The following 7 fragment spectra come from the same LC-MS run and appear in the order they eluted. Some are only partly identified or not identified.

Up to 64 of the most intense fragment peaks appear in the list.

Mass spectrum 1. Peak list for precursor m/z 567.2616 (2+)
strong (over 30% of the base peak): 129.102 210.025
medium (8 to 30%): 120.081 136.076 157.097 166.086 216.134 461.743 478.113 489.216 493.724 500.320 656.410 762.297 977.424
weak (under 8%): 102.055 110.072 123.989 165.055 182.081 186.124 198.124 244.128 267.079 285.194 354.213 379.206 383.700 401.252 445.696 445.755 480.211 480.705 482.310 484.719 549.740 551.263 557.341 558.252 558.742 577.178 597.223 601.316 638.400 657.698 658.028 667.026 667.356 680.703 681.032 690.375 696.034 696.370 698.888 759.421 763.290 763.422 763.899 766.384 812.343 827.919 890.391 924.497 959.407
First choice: not identified

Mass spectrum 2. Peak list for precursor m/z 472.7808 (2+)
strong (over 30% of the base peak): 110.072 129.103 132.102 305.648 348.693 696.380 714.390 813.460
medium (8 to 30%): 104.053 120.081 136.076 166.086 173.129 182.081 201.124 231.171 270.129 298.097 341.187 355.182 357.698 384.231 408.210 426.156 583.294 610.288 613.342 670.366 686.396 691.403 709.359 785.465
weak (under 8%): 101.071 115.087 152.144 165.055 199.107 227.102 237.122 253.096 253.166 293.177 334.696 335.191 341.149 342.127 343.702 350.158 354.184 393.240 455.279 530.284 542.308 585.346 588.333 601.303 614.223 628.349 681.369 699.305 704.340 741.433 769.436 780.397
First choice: LGRAGSATVL - good, 95%
Bond coverage: 4 of 9; Protein's organism: Homo sapiens
What each peak is: b8 = 714.390; b8-18 = 696.380; y1 = 132.102; b9 = 813.460; b8-18(2+) = 348.693; a9 = 785.465; y2 = 231.171; b7 = 613.342; a8 = 686.396; b8(2+) = 357.698; a7 = 585.346; b6 = 542.308
Probable second peptide in the scan: RNHMAVAF (2+), giving y1 = 166.086; y2 = 237.122; b3 = 408.210; b5 = 610.288; b6 = 709.359; b7 = 780.397

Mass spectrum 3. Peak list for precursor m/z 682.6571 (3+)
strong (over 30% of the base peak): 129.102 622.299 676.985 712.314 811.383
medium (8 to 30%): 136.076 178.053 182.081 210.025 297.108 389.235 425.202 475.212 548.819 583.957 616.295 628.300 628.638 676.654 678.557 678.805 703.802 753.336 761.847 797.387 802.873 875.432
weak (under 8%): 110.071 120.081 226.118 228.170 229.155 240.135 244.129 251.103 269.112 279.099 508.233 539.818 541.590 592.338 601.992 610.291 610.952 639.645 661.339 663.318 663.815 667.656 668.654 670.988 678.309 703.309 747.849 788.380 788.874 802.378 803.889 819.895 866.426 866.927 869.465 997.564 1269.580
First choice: none found

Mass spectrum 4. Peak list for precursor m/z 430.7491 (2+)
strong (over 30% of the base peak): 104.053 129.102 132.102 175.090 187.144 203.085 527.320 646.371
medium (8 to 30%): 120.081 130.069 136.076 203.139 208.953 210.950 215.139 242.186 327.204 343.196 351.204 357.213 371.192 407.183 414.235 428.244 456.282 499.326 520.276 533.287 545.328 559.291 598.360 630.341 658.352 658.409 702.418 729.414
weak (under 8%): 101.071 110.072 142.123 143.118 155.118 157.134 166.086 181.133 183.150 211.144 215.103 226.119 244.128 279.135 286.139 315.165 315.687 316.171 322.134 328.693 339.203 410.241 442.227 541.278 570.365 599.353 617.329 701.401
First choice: MALKDVAL - fair, 75%
What each peak is: immonium M = 104.053; y1 = 132.102; a2 = 175.090; b2 = 203.085; y5-18 = 527.320; int. KDVA = 414.235; y2 = 203.139; b5 = 559.291; y5 = 545.328; y6 = 658.409; b6 = 658.352; int. LKD = 357.213; int. KDV = 343.196; int. LKDV = 456.282; int. DVA = 286.139; b3 = 316.171; b5-18 = 541.278

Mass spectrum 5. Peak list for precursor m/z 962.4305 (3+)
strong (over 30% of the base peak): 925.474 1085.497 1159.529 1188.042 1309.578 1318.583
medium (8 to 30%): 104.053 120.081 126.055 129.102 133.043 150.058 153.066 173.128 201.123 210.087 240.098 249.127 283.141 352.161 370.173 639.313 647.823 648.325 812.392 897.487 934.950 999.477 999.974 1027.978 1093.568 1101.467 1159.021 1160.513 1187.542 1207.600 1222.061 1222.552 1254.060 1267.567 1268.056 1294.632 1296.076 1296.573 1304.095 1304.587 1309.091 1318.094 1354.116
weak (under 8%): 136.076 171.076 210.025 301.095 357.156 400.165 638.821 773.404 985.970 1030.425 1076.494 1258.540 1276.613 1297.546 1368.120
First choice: no peptide assigned

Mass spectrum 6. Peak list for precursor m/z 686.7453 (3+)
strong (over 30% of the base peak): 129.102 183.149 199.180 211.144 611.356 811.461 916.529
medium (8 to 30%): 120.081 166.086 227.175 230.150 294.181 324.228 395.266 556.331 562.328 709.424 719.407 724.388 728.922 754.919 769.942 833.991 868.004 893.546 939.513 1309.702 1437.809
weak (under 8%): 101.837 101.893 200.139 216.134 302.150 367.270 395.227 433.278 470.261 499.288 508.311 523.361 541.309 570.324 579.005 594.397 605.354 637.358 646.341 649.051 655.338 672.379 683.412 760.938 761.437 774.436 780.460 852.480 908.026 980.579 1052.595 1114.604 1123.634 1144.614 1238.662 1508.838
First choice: not identified

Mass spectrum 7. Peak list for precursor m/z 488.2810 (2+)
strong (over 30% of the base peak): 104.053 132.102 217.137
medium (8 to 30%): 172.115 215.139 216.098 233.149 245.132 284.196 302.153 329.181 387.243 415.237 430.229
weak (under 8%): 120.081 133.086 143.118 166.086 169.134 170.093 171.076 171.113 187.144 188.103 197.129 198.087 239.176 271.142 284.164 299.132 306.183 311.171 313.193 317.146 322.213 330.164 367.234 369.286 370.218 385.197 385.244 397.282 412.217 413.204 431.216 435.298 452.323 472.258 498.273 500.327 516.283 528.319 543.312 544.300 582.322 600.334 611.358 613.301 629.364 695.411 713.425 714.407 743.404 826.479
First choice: MLGLLTNTL - firm, 98%
Bond coverage: 7 of 8; Protein's organism: Homo sapiens
What each peak is: a2 = 217.137; immonium M = 104.053; y1 = 132.102; b2 = 245.132; y2 = 233.149; b3 = 302.153; y3-18 = 329.181; int. LGL = 284.196; int. TN = 216.098; y2-18 = 215.139; y4-18 = 430.229; b4 = 415.237; a4 = 387.243; int. TNT = 317.146; y3-17 = 330.164; a5 = 500.327; y4-17 = 431.216; int. LG = 171.113; int. GLLT = 385.244; y7-18 = 713.425; int. TN-18 = 198.087; y7-17 = 714.407; y5-18 = 543.312; int. LG-28 = 143.118; b6-18 = 611.358; b5 = 528.319; int. TN-28 = 188.103; int. LGLL = 397.282; y5-17 = 544.300; int. TNT-18 = 299.132; b7 = 743.404; b6 = 629.364

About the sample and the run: The sample was taken from Homo sapiens. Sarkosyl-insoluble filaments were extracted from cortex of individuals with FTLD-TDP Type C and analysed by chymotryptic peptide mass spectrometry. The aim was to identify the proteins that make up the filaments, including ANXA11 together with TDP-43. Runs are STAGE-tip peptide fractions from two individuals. Conditions of this sample: material: prefrontal cortex, sarkosyl-insoluble filament extract; clinical group: FTLD-TDP type C; extract: sarkosyl-insoluble, chymotrypsin digest; fraction: 3. Cleavage enzyme: chymotrypsin. Instrument: Q Exactive Plus (fragmentation by HCD).